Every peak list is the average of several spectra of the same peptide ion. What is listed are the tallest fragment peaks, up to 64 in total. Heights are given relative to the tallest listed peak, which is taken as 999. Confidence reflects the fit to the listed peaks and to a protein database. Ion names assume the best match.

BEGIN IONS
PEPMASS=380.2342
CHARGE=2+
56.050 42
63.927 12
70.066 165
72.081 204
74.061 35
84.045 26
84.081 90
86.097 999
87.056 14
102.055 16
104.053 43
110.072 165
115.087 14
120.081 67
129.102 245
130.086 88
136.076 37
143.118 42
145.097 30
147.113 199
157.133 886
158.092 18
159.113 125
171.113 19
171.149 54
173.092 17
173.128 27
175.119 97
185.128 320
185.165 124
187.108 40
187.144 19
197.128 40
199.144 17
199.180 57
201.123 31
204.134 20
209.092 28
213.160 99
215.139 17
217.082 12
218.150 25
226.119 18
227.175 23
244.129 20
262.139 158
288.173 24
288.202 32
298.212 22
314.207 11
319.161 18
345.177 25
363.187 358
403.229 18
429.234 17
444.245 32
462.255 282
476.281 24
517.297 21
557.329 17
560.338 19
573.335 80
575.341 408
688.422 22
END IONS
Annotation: 147.113 = y1, 262.139 = y2, 363.187 = y3, 462.255 = y4, 575.341 = y5, 288.173 = y5 2+, 688.422 = y6, 185.128 = b2, 298.212 = b3, 129.102 = y1-H2O, 130.086 = y1-NH3, 244.129 = y2-H2O, 345.177 = y3-H2O, 444.245 = y4-H2O, 557.329 = y5-H2O, 157.133 = a2, 173.128 = int VT-CO, 185.165 = int IV-CO, 199.180 = int LI-CO, 201.123 = int VT, 213.160 = int IV, 217.082 = int TD, 227.175 = int LI, 314.207 = int IVT, 429.234 = int IVTD, 72.081 = imm V, 74.061 = imm T, 84.081 = imm K-NH3, 86.097 = imm L/I
Candidates:
1) ALIVTDK (confidence 0.99)
Modified residues: none; Formula: C34H62N8O11; Theoretical neutral mass: 758.4538 Da; Matched intensity: 77%; Cleavages seen: 6 of 6; Protein match: Lactaldehyde reductase (fucO, P0A9S1); Residues the ladder does not order: none

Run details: The biological source of the sample is Escherichia coli. Peptide fragmentation: HCD.